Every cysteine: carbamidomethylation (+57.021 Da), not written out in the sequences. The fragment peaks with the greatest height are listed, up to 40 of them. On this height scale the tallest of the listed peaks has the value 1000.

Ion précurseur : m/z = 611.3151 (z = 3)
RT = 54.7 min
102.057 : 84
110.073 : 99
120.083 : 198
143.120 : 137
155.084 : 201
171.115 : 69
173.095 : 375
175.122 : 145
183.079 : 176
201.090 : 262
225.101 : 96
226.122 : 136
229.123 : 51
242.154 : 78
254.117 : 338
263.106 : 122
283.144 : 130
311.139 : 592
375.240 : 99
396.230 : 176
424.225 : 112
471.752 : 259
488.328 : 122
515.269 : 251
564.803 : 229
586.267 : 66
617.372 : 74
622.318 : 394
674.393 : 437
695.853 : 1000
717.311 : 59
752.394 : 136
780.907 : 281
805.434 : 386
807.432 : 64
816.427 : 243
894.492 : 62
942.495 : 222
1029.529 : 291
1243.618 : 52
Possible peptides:
- EAAGLFDVSHMGEITVR	high, 99%
PTMs: none; Formula: C79H126N22O26S; Monoisotopic mass: 1830.8934 Da; Intensity explained: 89%; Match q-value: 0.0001
Peaks accounted for:
a1	102.057
imm. H	110.073
imm. F	120.083
internal GL-CO	143.120
internal GL	171.115
a2	173.095
y1	175.122
b2-H2O	183.079
b2	201.090
internal SH	225.101
internal AGL	242.154
b3-H2O	254.117
internal FD	263.106
b4-H2O	311.139
y3	375.240
b5-H2O	424.225
y8++	471.752
y4	488.328
y9++	515.269
y10++	564.803
y5	617.372
y11++	622.318
y6	674.393
y12++	695.853
y13++	752.394
y14++	780.907
y7	805.434
y15++	816.427
y8	942.495
y9	1029.529
y11	1243.618

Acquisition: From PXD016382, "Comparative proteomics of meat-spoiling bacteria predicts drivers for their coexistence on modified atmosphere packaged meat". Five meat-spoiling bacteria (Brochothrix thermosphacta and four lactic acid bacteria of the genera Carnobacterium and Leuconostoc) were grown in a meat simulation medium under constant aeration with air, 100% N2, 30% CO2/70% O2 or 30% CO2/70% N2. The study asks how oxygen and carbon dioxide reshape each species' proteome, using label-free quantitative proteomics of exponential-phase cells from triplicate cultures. Experimental condition: material: bacterial cells; medium: meat simulation medium; time: exponential growth phase. Digestion protease: trypsin. Precursors were fragmented using HCD; instrument: Q Exactive HF-X.